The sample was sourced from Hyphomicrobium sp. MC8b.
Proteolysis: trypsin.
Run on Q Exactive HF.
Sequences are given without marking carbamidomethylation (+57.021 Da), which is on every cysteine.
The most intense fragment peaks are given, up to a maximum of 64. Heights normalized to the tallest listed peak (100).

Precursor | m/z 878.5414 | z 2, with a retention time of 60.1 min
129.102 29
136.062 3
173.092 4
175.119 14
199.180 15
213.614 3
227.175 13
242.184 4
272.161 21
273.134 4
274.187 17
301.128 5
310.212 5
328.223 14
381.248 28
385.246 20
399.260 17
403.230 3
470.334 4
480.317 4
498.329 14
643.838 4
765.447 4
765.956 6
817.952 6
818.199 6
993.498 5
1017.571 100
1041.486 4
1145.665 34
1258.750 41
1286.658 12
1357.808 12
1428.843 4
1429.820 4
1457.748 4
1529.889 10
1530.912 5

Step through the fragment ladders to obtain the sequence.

Precursor: m/z 878.5414; charge: 2+; neutral mass: 1755.068 Da.

y ions read from the C-terminal end; the starting point is water plus a proton (19.018):
y1 175.119: +156.101 = R
y2 274.187: +99.068 = V
y3 403.230: +129.043 = E
y 1017.571: +614.341 = residues not identified by this step
y 1145.665: +128.094 = K
y 1258.750: +113.085 = L/I
y 1357.808: +99.058 = V
y 1428.843: +71.035 = A
y 1529.889: +101.046 = T
Going from the last y ion to the whole peptide (MH+): 226.19 = a mass that would fit L/I + L/I

b ladder as read from the N-terminus, with a proton (1.007) as the base:
b2 227.175: +226.168 = a mass that would fit L/I + L/I
b3 328.223: +101.048 = T
b4 399.260: +71.037 = A
b5 498.329: +99.069 = V

Combined: <gap 226.168>TAVLK<gap 614.341>EVR. These steps give only the mass of each gap. I and L are not distinguished.

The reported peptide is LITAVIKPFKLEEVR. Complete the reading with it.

- LI: calculated 226.168, observed 226.168
- PFKLE: calculated 614.343, observed 614.341
Calculated mass 1755.066 Da; observed 1755.068 Da.

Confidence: 99%
Fragment ions: y1 +R at 175.12, y2 +V at 274.19, y3 +E at 403.23, y8 at 1017.57, y9 +K at 1145.67, y10 +I at 1258.75, y11 +V at 1357.81, y12 +A at 1428.84, y13 +T at 1529.89, y13 2+ at 765.45, b2 +LI at 227.18, b3 +T at 328.22, b4 +A at 399.26, b5 +V at 498.33, b3-H2O at 310.21, b4-H2O at 381.25, b5-H2O at 480.32, a2 at 199.18, a5 at 470.33, internal TA at 173.09, internal IK at 242.18, internal TAV at 272.16, internal ITAV at 385.25, y13 2+ 13C at 765.96